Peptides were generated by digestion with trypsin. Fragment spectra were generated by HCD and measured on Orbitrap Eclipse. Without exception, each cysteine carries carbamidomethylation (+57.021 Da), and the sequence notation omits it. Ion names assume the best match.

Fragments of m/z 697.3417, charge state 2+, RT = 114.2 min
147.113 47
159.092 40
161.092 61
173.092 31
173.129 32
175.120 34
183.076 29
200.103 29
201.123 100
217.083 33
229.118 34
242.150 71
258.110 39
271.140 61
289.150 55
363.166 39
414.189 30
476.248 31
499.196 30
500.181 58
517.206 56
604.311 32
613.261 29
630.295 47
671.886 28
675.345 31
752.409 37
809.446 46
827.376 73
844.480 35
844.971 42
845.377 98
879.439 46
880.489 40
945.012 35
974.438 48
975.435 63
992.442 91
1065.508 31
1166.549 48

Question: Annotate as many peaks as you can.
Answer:
y2 +AA	161.092
y3 +Q	289.150
b4	517.206
b5 +I	630.295
b7 +SQ	845.377
b8 +F	992.442
y3-H2O	271.140
b4-H2O	499.196
b4-NH3	500.181
b5-NH3	613.261
b7-H2O	827.376
b8-H2O	974.438
b8-NH3	975.435
int(SQF)	363.166
int(ISQF)	476.248

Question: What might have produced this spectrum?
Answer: QMEQISQFLQAA (very high, 99%)

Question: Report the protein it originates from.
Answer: Transgelin (Tagln2, G3H7Z2), residues 89 to 100 (not unique: other genes encoding it, 2).